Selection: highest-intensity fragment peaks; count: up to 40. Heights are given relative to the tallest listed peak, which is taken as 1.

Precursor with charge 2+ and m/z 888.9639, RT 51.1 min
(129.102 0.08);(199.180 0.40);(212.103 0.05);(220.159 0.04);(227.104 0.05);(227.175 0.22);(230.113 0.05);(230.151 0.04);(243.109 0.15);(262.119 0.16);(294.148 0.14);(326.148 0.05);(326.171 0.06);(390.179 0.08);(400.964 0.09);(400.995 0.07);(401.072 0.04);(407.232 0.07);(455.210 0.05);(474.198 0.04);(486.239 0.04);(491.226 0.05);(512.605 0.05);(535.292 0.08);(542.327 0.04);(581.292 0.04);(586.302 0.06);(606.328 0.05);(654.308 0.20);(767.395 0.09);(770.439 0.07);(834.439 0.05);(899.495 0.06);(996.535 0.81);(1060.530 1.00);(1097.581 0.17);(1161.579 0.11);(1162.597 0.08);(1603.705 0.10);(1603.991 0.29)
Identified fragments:
294.148  y_2
407.232  y_3
535.292  y_4
606.328  y_5
834.439  y_7
1060.530  y_9
1161.579  y_10
581.292  y_10 2+
227.175  b_2
129.102  y_1-H2O
230.151  y_2-CH4SO
542.327  y_5-CH4SO
770.439  y_7-CH4SO
996.535  y_9-CH4SO
1097.581  y_10-CH4SO
199.180  a_2
212.103  int QT-H2O
227.104  int PE
230.113  int QT
243.109  int NQ
262.119  int FN
326.171  int PEV
390.179  int FNQ
455.210  int PEVE
491.226  int FNQT
654.308  int PEVEAQ
Candidate: IIFNQTPEVEAQIM[Oxidation]K
How sure: 99%
Mods: oxidation on M14
Chemical formula: C79H129N19O25S
Mass error: +0.3 ppm
Share of listed intensity explained: 80%
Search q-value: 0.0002
Neutral mass: 1775.913 Da

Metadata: The sample was prepared from Schistosoma mansoni. The sample: material: esophageal fragment; time: adult, 45 days after mouse infection. Protein cleavage by trypsin.